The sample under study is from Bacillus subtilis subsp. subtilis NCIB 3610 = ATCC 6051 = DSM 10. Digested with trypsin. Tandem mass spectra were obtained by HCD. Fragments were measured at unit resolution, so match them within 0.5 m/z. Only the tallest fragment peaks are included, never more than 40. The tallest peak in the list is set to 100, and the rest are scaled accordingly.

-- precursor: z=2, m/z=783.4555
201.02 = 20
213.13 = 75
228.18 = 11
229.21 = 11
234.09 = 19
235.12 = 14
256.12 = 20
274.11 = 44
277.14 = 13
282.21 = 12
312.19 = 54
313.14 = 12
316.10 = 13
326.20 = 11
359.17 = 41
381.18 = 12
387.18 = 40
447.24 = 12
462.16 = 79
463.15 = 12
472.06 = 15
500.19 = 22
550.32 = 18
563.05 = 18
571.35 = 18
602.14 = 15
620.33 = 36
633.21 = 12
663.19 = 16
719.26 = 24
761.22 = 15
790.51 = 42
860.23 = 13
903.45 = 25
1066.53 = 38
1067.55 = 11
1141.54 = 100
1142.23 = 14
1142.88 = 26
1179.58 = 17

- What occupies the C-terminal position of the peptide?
  Arginine, i.e. R.

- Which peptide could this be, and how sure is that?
  1. VIVLPALVQGENASR (confident, 99%)

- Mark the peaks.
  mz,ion
213.13,b2
312.19,b3
316.10,y3-NH3
381.18,y7++
447.24,y4
571.35,y11++
633.21,y6
761.22,y7
860.23,y8
1141.54,y11

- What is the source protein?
  Exodeoxyribonuclease 7 large subunit (xseA, P54521), residues 168 to 182.

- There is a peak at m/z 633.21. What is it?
  At m/z 633.21 the ion is y6, which denotes the last 6 residues (GENASR), charge 1+.